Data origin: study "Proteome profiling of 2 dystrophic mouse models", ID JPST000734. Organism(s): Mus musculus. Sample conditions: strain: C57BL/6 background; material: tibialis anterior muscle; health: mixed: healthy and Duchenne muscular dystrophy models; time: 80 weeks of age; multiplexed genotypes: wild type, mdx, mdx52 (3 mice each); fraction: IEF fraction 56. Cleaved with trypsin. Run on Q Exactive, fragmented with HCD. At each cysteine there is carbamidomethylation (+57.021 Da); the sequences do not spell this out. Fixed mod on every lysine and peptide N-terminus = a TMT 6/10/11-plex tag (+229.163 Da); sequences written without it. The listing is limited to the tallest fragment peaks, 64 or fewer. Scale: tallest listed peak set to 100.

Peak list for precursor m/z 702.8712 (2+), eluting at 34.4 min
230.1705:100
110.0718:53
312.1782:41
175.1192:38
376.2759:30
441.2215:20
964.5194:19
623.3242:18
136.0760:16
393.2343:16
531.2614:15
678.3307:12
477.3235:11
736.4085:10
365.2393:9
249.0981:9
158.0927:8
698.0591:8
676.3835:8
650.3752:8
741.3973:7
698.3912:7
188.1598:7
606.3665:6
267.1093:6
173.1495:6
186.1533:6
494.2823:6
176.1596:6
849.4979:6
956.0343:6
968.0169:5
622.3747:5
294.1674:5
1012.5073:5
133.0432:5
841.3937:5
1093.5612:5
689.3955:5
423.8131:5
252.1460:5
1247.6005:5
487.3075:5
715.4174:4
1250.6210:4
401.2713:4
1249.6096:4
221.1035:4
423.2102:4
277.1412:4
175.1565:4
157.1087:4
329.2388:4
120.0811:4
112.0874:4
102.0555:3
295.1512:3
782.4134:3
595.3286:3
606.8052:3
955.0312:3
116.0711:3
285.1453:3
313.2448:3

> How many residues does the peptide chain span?
9 residues long.

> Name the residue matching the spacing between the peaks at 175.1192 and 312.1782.
Gap of 137.0590 observed, consistent with residue mass 137.0589 for histidine (H).

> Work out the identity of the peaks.
175.1192 is y(1)+, 312.1782 is y(2)+, 441.2215 is y(3)+, 782.4134 is y(6)+, 1012.5073 is y(8)+, 393.2343 is b(1)+, 494.2823 is b(2)+, 623.3242 is b(3)+, 736.4085 is b(4)+, 849.4979 is b(5)+, 964.5194 is b(6)+, 1093.5612 is b(7)+, 157.1087 is y(1)-H2O+, 158.0927 is y(1)-NH3+, 294.1674 is y(2)-H2O+, 295.1512 is y(2)-NH3+, 423.2102 is y(3)-H2O+, 606.8052 is b(8)-H2O++, 365.2393 is a(1)+, 595.3286 is a(3)+, 249.0981 is internal EH-H2O, 267.1093 is internal EH, 102.0555 is immonium E, 110.0718 is immonium H, 112.0874 is immonium R-NH3, 136.0760 is immonium Y, 230.1705 is tag ion

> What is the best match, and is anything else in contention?
YTELLDEHR (confidence 99%)
Looks chimeric with: GEDFYCVTCHETK, charge 3, m/z 702.00; its peaks: 376.2759 is y(1)+, 477.3235 is y(2)+, 531.2614 is b(3)+, 606.3665 is y(3)+, 678.3307 is b(4)+, 841.3937 is b(5)+